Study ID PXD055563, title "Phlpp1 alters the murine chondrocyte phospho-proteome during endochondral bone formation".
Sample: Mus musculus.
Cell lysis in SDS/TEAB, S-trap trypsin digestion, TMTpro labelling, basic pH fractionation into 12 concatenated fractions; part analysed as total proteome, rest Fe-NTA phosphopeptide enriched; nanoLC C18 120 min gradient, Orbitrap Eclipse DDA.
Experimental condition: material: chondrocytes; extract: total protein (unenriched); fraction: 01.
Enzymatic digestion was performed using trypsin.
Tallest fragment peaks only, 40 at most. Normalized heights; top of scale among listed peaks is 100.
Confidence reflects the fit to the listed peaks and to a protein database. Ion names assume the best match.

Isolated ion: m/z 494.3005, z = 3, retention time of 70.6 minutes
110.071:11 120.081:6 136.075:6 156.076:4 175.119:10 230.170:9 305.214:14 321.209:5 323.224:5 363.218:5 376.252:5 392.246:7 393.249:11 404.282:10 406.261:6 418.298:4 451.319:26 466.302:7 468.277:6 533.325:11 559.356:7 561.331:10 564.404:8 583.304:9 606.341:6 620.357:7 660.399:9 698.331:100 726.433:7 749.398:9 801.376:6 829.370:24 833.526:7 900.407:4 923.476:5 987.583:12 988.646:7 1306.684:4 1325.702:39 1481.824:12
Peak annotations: 451.319 -> y1, 564.404 -> y2, 392.246 -> b1, 620.357 -> b3, 749.398 -> b4, 305.214 -> cleaved tag
Proposed sequence: (+304.21)-SLDEPALK(+304.21)
Posterior probability: 90%
PTMs: a TMTpro tag on the N-terminus and a TMTpro tag on K8; Calculated monoisotopic mass: 1479.8794 Da; Mass error: +0.2 ppm; Backbone bonds with an ion: 5 of 7; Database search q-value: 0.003; From protein: Mediator of RNA polymerase II transcription subunit 16 (Med16, Q6PGF3); Species: Mus musculus; Order not fixed by the main ion series: L2-D3, P5-A6